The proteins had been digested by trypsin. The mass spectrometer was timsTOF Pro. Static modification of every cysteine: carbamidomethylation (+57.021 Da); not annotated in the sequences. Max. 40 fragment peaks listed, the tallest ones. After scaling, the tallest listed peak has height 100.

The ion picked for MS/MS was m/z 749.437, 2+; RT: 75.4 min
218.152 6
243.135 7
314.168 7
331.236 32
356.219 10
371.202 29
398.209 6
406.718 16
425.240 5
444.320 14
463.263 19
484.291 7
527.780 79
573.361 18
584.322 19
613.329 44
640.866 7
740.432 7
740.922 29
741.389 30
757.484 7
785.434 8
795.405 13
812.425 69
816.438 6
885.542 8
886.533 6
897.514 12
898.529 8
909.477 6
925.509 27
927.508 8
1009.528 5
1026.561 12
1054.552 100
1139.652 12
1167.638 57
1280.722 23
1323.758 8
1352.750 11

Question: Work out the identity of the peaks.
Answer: y2 +AK (218.152) | y3 +I (331.236) | y4 +L (444.320) | y5 +E (573.361) | y7 +AI (757.484) | y8 +Q (885.542) | b3 +RVD (371.202) | b4 +I (484.291) | b5 +E (613.329) | b6 +Q (741.389) | b7 +A (812.425) | b7^2 (406.718) | b8 +I (925.509) | b8^2 (463.263) | b9 +E (1054.552) | b9^2 (527.780) | b10 +L (1167.638) | b10^2 (584.322) | b11 +I (1280.722) | b11^2 (640.866) | y12-18 (1323.758) | b7-17 (795.405) | b7-17^2 (398.209) | a8 (897.514) | a9 (1026.561) | parent-18^2 (740.432) | parent-17^2 (740.922) | internal IE (243.135) | internal IEL (356.219)

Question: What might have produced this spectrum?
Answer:
- RVDIEQAIELIAK (0.99)